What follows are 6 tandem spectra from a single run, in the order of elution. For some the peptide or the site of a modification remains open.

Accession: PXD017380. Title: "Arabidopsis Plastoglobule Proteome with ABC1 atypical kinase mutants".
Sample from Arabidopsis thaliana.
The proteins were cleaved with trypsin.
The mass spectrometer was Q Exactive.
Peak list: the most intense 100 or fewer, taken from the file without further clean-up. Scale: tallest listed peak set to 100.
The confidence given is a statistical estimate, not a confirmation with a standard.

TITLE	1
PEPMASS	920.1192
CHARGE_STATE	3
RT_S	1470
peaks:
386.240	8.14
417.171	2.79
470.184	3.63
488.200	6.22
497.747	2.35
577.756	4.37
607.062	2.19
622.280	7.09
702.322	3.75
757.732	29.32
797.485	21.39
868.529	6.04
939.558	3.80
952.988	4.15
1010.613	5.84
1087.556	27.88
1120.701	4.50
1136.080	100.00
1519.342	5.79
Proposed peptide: AAEDTPPATASSDSSSTTAAAAP(ox)AKVPAAK
Match confidence: 0.35
Neutral mass: 2757.336 Da
Ions assigned: 1136.080 is y25^2+, 1087.556 is y24^2+, 797.485 is y8, 386.240 is y4, 488.200 is b5, 868.529 is y9, 1010.613 is y11, 952.988 is y21^2+, 939.558 is y10, 470.184 is b5-H2O

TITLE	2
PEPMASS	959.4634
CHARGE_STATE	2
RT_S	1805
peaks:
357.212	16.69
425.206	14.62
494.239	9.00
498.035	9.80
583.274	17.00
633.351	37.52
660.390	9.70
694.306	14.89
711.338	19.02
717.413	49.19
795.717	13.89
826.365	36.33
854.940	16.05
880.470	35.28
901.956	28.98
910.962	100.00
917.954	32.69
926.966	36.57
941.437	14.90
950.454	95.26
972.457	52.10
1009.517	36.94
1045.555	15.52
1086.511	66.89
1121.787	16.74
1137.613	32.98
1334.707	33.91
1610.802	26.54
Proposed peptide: EKVNNM(ox)VLFDQGTYDK as its M+1 isotope
Match confidence: 0.90
Modifications: oxidation on M6
Cleavages seen: 6 of 15
Neutral mass: 1916.912 Da (M+1 peak)
Ions assigned: 950.454 is precursor-NH3^2+, 1086.511 is y9, 926.966 is precursor-CH4SO^2+, 826.365 is y7, 711.338 is y6, 583.274 is y5, 357.212 is b3, 694.306 is y6-NH3, 425.206 is y3

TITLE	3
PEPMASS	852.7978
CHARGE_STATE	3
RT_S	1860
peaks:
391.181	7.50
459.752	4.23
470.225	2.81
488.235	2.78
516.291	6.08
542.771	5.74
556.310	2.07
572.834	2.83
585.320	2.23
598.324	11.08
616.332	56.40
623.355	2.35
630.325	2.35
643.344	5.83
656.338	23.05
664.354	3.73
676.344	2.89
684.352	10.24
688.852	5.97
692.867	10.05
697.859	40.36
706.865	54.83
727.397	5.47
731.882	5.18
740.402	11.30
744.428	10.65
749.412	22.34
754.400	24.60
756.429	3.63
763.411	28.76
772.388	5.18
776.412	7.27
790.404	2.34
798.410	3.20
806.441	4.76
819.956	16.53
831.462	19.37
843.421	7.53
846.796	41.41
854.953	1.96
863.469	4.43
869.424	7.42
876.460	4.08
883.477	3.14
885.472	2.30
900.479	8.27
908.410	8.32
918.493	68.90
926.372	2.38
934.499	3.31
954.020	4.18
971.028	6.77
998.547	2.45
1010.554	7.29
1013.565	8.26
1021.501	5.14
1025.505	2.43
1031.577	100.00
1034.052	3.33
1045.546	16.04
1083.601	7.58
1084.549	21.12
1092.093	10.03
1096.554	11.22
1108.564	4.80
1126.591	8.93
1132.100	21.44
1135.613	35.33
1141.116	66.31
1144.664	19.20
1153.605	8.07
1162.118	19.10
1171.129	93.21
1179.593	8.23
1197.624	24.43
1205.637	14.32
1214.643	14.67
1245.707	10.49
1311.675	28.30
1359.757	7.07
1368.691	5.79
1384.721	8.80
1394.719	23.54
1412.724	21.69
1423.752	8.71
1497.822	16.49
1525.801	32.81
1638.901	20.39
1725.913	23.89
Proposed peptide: unidentified
Neutral mass: 2555.372 Da

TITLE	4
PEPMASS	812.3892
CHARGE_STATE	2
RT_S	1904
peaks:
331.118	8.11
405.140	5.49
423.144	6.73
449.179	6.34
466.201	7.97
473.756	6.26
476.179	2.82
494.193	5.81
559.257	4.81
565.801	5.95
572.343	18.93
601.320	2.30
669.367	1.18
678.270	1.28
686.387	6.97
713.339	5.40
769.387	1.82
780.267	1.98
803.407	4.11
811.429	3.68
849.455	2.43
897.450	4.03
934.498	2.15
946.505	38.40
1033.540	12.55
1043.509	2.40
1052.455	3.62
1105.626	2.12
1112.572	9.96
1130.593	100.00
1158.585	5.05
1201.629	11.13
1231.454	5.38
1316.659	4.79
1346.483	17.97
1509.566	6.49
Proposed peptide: YGSDAPSPYNPLQSK
Match confidence: 0.99
Modifications: none
Cleavages seen: 8 of 14
Neutral mass: 1622.764 Da
Termini: one end was not made by the enzyme
Ions assigned: 1130.593 is y10, 946.505 is y8, 572.343 is y5, 1033.540 is y9, 1201.629 is y11, 1112.572 is y10-H2O, 686.387 is y6, 473.756 is y8^2+, 565.801 is y10^2+, 494.193 is b5, 405.140 is b4-H2O, 559.257 is internal PSPYN, 1316.659 is y12, 476.179 is b5-H2O, 849.455 is y7, 601.320 is y11^2+, 669.367 is y6-NH3

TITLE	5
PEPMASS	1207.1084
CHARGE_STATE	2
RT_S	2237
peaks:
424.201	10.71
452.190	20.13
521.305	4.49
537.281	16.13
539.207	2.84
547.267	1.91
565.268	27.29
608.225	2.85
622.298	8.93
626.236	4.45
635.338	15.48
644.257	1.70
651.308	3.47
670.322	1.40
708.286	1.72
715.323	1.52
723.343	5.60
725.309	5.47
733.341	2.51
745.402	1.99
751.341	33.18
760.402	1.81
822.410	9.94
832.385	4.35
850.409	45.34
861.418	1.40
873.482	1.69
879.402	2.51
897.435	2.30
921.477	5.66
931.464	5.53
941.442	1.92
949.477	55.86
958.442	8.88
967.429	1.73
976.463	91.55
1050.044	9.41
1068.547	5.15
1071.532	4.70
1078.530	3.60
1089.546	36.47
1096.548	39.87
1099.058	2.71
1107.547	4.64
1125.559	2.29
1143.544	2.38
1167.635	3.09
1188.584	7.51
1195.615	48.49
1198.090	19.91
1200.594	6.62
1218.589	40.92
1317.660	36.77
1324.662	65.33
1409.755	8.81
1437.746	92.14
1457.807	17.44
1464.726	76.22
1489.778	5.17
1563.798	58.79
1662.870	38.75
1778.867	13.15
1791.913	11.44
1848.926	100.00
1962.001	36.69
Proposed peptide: AQDHLGEVVFVELPEDNTSVSK
Match confidence: 0.99
Modifications: none
Cleavages seen: 14 of 21
Neutral mass: 2412.202 Da
Termini: one end was not made by the enzyme
Ions assigned: 1848.926 is y17, 1437.746 is b13, 976.463 is y9, 1464.726 is y13, 1324.662 is b12, 1563.798 is y14, 949.477 is b9, 1195.615 is b11, 850.409 is b8, 1218.589 is y11, 1096.548 is b10, 1662.870 is y15, 1317.660 is y12, 1962.001 is y18, 1089.546 is y10, 751.341 is b7, 565.268 is b5, 452.190 is b4, 1198.090 is precursor-H2O^2+, 537.281 is a5, 635.338 is y6, 1778.867 is b16, 1791.913 is y16, 822.410 is a8, 1050.044 is y19^2+, 622.298 is b6, 958.442 is y9-H2O, 1409.755 is a13, 921.477 is a9, 723.343 is a7, 931.464 is b9-H2O, 1068.547 is a10, 1071.532 is y10-H2O, 1107.547 is y20^2+, 1078.530 is b10-H2O, 879.402 is y8, 547.267 is b5-H2O, 644.257 is internal PEDNTS

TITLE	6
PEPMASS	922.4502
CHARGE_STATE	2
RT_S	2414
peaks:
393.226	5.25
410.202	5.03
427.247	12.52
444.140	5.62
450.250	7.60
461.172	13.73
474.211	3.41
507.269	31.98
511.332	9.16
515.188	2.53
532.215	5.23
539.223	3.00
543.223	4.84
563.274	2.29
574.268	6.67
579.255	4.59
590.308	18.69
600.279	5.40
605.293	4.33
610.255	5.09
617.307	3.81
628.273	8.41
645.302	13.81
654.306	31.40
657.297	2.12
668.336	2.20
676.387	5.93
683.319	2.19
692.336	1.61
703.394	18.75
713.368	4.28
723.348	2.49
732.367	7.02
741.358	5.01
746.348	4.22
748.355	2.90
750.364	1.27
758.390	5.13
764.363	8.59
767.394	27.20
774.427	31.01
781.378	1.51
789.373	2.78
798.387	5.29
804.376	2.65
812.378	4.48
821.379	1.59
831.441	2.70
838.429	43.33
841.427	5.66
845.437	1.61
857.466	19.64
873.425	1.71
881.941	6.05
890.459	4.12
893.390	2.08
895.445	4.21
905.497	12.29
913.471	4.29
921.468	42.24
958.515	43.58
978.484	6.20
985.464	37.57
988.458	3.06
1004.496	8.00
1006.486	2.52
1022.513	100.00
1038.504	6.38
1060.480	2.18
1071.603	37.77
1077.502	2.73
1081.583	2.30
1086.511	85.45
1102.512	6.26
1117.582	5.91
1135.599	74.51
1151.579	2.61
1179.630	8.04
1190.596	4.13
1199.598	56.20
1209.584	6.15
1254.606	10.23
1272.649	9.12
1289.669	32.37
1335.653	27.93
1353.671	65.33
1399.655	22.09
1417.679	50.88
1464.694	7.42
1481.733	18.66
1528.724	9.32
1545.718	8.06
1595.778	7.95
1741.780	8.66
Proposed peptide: unassigned
Neutral mass: 1842.886 Da